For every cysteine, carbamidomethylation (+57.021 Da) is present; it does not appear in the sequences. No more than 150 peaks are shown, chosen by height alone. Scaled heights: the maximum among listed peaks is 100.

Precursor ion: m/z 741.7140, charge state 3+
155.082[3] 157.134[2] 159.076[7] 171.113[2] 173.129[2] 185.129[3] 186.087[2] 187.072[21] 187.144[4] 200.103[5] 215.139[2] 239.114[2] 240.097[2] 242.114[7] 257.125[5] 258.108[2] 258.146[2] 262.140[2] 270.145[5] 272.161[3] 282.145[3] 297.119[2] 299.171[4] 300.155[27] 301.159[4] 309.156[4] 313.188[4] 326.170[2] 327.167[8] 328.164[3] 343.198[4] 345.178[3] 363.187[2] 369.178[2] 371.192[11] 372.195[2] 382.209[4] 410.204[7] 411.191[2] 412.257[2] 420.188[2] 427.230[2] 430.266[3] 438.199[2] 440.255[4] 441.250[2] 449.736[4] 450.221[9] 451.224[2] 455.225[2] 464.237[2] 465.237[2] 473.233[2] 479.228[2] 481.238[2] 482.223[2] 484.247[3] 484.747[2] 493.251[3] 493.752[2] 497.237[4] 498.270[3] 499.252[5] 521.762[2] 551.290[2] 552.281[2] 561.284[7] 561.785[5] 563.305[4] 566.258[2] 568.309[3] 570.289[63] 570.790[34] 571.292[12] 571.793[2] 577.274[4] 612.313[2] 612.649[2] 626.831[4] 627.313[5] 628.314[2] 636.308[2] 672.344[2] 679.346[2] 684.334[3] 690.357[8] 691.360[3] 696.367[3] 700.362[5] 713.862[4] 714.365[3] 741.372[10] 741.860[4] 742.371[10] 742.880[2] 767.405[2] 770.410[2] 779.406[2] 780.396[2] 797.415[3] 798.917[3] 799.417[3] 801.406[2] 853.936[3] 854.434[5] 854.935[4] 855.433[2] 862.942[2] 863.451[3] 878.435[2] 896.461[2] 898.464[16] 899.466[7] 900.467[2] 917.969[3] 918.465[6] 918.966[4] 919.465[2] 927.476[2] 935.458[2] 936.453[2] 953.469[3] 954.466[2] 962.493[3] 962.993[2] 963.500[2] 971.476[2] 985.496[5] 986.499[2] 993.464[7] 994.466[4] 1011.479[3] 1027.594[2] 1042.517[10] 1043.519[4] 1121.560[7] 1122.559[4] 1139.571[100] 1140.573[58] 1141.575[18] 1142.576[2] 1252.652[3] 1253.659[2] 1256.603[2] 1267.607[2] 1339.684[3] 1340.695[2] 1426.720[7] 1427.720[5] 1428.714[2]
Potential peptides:
1. GELAQQGISSIPGSPTHISTDK	high
Molecular formula: C94H155N27O35 | Precursor mass error: +1.0 ppm | Bonds covered: 19 of 21 | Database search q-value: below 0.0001 | Taxon: Photorhabdus laumondii
Explained peaks: int(PG) = 155.082, int(LA-CO) = 157.134, a2 = 159.076, int(GI) = 171.113, int(LA) = 185.129, int(QG) = 186.087, b2 = 187.072, int(AQ) = 200.103, int(TH) = 239.114, int(PGS) = 242.114, int(QQ) = 257.125, int(GIS) = 258.146, y2 = 262.140, a3 = 272.161, int(QGI) = 299.171, b3 = 300.155, b3 M+1 = 301.159, int(LAQ) = 313.188, int(AQQ) = 328.164, a4 = 343.198, y3-H2O = 345.178, y3 = 363.187, b4 = 371.192, b4 M+1 = 372.195, int(QQGI) = 427.230, int(LAQQ) = 441.250, y8²⁺ = 449.736, y4 = 450.221, y4 M+1 = 451.224, b5-H2O = 481.238, b5-NH3 = 482.223, y9-H2O²⁺ = 484.247, y9-H2O²⁺ M+1 = 484.747, y9²⁺ = 493.251, y9²⁺ M+1 = 493.752, b5 = 499.252, y10²⁺ = 521.762, y11-H2O²⁺ = 561.284, y11-H2O²⁺ M+1 = 561.785, y5 = 563.305, y11²⁺ = 570.289, y11²⁺ M+1 = 570.790, y11²⁺ M+2 = 571.292, y11²⁺ M+3 = 571.793, int(PGSPTH) = 577.274, y12²⁺ = 626.831, b6 = 627.313, b6 M+1 = 628.314, b7 = 684.334, y6 = 700.362, y14²⁺ = 713.862, y14²⁺ M+1 = 714.365, y15²⁺ = 770.410, b8-H2O = 779.406, b8-NH3 = 780.396, b8 = 797.415, y16²⁺ = 798.917, y16²⁺ M+1 = 799.417, y7 = 801.406, y17-H2O²⁺ = 853.936, y17-NH3²⁺ = 854.434, y17-NH3²⁺ M+1 = 854.935, y17-NH3²⁺ M+2 = 855.433, y17²⁺ = 862.942, y17²⁺ M+1 = 863.451, y8 = 898.464, y8 M+1 = 899.466, y8 M+2 = 900.467, y18-H2O²⁺ = 917.969, y18-NH3²⁺ = 918.465, y18-NH3²⁺ M+1 = 918.966, y18-NH3²⁺ M+2 = 919.465, b10-H2O = 953.469, b10-H2O M+1 = 954.466, y19²⁺ = 962.493, y19²⁺ M+1 = 962.993, y19²⁺ M+2 = 963.500, b10 = 971.476, y9 = 985.496, y9 M+1 = 986.499, y10 = 1042.517, y10 M+1 = 1043.519, y11-H2O = 1121.560, y11-H2O M+1 = 1122.559, y11 = 1139.571, y11 M+1 = 1140.573, y11 M+2 = 1141.575, y11 M+3 = 1142.576, y12 = 1252.652, y12 M+1 = 1253.659, y13 = 1339.684, y13 M+1 = 1340.695, y14 = 1426.720, y14 M+1 = 1427.720, y14 M+2 = 1428.714

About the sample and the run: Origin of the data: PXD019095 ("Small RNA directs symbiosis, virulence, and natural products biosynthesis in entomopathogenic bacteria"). Sample source (organism): Photorhabdus laumondii. The digesting enzyme was trypsin. What were the spectra measured on? Q Exactive.